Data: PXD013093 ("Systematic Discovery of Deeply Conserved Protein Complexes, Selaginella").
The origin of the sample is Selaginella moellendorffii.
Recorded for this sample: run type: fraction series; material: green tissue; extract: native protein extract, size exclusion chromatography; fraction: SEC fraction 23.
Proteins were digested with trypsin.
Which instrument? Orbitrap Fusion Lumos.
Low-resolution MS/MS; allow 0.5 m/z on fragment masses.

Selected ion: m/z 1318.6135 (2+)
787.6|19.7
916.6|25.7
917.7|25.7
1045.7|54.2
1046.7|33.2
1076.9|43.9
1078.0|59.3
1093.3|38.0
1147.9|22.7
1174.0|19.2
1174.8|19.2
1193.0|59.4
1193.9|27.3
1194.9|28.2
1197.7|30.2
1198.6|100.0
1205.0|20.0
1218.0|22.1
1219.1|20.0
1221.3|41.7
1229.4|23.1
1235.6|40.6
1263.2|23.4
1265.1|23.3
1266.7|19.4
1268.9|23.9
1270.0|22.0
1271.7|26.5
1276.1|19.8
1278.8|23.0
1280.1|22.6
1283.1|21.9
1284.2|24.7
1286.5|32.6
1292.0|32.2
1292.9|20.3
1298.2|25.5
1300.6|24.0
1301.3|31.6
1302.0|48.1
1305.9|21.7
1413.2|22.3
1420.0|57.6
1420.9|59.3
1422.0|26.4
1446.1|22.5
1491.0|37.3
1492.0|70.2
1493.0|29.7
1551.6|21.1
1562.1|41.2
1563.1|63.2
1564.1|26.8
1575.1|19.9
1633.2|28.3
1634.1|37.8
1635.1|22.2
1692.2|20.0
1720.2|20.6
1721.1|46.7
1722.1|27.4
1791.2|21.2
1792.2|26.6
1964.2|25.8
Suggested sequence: LDSSLASGDASAAANLFEESTSFW(kyn)R (more likely than not)
Measured neutral mass: 2635.212 Da
Fragment assignments:
| m/z | ion |
|---|---|
| 787.6 | y6 |
| 916.6 | y7 |
| 1045.7 | y8 |
| 1193.0 | y9 |
| 1305.9 | y10 |
| 1420.0 | y11 |
| 1491.0 | y12 |
| 1562.1 | y13 |
| 1633.2 | y14 |
| 1720.2 | y15 |
| 1791.2 | y16 |
| 1205.0 | y23^2+ |
| 917.7 | b10 |
| 1218.0 | b14 |
| 1721.1 | b18 |
| 1174.8 | y9-H2O |
| 1575.1 | b17-NH3 |
| 1046.7 | y8 13C |
| 1193.9 | y9 13C |
| 1219.1 | b14 13C |
| 1420.9 | y11 13C |
| 1722.1 | b18 13C |
| 1792.2 | y16 13C |